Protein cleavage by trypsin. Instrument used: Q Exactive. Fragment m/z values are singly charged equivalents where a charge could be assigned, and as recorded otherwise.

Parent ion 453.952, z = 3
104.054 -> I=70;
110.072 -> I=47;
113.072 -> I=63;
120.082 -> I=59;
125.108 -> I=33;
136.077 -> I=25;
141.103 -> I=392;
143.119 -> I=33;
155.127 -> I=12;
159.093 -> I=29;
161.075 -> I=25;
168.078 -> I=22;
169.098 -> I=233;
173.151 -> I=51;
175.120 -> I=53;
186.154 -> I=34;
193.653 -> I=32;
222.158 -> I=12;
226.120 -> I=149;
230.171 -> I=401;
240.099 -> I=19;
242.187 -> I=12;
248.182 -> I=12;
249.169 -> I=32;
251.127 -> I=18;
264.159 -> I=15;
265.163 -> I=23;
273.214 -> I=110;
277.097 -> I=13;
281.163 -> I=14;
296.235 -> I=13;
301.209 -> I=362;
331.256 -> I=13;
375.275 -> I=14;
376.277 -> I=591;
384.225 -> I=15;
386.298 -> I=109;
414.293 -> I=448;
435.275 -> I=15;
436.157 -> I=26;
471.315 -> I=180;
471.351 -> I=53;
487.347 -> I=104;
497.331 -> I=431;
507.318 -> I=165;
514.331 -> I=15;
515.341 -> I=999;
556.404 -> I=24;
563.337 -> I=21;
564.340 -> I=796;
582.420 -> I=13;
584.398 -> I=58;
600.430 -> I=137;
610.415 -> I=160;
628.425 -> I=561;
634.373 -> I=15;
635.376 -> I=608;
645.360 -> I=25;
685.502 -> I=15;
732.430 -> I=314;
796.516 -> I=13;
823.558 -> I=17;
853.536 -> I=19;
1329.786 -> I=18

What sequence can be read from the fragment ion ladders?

From precursor m/z 453.952 and charge 3+, the neutral mass comes to 1358.834 Da.

y fragments, read from the C-terminus, starting with one water and one proton (19.018):
y1 376.277: +357.259 = K(+229.16)
y2 507.318: +131.041 = M
y3 564.340: +57.022 = G
y4 635.376: +71.036 = A
y5 732.430: +97.054 = P
Difference between MH+ and the last y ion: 627.41 = a gap that this step does not resolve

b-ion series, N-terminus onward, starting at 1.007 (a proton):
b1 301.209: +300.202 = A with the terminal +229.16
b2 414.293: +113.084 = L/I
b3 515.341: +101.048 = T
b4 628.425: +113.084 = L/I
b6 796.516: +168.091 = a gap (could be A + P, in either order)
b7 853.536: +57.020 = G
Step from the last b ion to MH+ less water: 488.29 = a gap (could be K(+229.16) + M, in either order)

We match the spectrum to (tmt)-AITLPAGMK(tmt), calculated mass 1358.836 Da. These steps cannot tell L from I.

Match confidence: high, 99%
Peak labels:
104.054: immonium M
141.103: internal PA-CO
169.098: internal PA
226.120: internal PAG
230.171: tag ion
273.214: a1
301.209: b1
376.277: y1
386.298: a2
414.293: b2
487.347: a3
497.331: b3-H2O
507.318: y2
515.341: b3
564.340: y3
600.430: a4
610.415: b4-H2O
628.425: b4
635.376: y4
732.430: y5
796.516: b6
853.536: b7